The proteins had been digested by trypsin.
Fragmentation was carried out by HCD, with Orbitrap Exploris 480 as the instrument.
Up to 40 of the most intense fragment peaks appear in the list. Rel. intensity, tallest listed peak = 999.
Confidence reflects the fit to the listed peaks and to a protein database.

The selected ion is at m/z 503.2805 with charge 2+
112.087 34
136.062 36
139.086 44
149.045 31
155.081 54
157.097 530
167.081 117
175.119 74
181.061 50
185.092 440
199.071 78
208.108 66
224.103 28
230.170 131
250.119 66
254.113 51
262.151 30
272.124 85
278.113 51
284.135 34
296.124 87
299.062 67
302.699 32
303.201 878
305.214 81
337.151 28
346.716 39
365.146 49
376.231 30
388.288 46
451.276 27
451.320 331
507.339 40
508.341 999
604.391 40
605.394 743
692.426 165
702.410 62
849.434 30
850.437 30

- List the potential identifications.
  [Acetyl]-SSPSPGK[TMTpro]
Confidence: 0.99

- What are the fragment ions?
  {"451.320": "y1+", "508.341": "y2+", "605.394": "y3+", "692.426": "y4+", "346.716": "y4++", "199.071": "b2-H2O+", "296.124": "b3-H2O+", "155.081": "PG internal", "157.097": "SP-CO internal", "167.081": "SP-H2O internal", "185.092": "SP internal", "254.113": "SPS-H2O internal", "272.124": "SPS internal", "305.214": "cleaved tag"}

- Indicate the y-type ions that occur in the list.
  y1, y2, y3 and y4.

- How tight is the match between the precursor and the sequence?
  Theoretical m/z 503.2804; mass error +0.1 ppm.

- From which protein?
  Ubiquitin-conjugating enzyme E2 H (UBE2H, P62256), residues 2 to 8.